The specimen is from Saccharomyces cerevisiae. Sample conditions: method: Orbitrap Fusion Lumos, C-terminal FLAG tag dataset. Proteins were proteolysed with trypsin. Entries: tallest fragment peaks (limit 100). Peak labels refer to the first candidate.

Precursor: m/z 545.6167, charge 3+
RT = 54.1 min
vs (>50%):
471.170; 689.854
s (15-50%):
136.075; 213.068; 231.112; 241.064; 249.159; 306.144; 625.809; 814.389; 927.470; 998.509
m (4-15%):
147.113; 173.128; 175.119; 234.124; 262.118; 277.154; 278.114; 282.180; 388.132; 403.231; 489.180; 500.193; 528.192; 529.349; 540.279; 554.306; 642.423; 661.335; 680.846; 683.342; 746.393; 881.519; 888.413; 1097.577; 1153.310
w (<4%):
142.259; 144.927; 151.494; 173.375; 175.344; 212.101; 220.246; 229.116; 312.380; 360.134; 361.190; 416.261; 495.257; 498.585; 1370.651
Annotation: 175.119 -> y1 +R, 554.306 -> y4 +HIE, 683.342 -> y5 +E, 814.389 -> y6 +M, 927.470 -> y7 +L, 998.509 -> y8 +A, 1097.577 -> y9 +V, 277.154 -> b2 +IY, 249.159 -> a2, 361.190 -> int(NFV), 136.075 -> immonium Y
First choice: IYNFVALMEHIER - 99%
PTMs: none; Formula: C75H115N19O20S; Monoisotopic mass: 1633.8286 Da; Mass error: -0.2 ppm; Bonds covered: 8 of 12; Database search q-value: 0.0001; From protein: Exocyst complex component SEC6 (SEC6, P32844); Residues: 112-124; Measured neutral mass: 1633.828 Da